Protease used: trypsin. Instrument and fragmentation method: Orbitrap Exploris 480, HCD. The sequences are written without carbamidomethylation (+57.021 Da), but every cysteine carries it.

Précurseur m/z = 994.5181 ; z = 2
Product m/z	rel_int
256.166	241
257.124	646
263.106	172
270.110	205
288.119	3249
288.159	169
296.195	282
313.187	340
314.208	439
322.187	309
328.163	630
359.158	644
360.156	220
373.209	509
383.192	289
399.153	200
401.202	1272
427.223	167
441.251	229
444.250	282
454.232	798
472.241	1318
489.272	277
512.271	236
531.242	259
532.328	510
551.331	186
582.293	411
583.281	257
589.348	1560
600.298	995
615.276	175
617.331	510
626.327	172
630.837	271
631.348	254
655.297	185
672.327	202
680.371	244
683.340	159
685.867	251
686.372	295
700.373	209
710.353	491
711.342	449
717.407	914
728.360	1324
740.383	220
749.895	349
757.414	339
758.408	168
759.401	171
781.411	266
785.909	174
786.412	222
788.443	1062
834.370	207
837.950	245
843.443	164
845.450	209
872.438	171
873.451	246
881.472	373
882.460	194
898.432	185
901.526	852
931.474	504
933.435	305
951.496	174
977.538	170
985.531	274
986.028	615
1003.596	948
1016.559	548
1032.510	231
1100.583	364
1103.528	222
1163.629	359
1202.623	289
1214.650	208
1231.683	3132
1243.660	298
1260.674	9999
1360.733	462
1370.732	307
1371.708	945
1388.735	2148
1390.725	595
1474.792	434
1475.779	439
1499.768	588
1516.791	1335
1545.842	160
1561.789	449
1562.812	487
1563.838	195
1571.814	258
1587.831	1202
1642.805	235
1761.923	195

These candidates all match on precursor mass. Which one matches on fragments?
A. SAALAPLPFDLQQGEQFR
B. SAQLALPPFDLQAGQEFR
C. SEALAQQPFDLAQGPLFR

SEALAQQPFDLAQGPLFR, candidate C. The matched b and y ions number 1 for A, 2 for B and 18 for C.

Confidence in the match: very high
Explained peaks:
1260.674	y11
288.119	b3
1388.735	y12
589.348	y5
1516.791	y13
728.360	b7
472.241	b5
401.202	b4
1587.831	y14
788.443	y7
600.298	b6
1371.708	y12-NH3
717.407	y6
901.526	y8
454.232	b5-H2O
257.124	internal QQ
328.163	internal AQQ
1499.768	y13-NH3
1016.559	y9
532.328	y4
373.209	a4
710.353	b7-H2O
582.293	b6-H2O
1163.629	y10
749.895	y13-H2O++
313.187	internal LAQ
322.187	y2
1370.732	y12-H2O
1243.660	y11-NH3
686.372	y12-H2O++ isotope
383.192	b4-H2O
630.837	y11++
685.867	y12-H2O++
256.166	internal ALA
786.412	y14-NH3++ isotope
360.156	internal PFD
700.373	y6-NH3
270.110	b3-H2O
785.909	y14-NH3++
263.106	internal FD
Likely interfering peptide: LLSLSNEPMPLLETFKR, 2+, precursor 994.55. Ions: b3 314.208, y4 551.331, y5 680.371, b7 757.414, y8 1003.596, y10 1231.683, y11 1360.733, y15 1761.923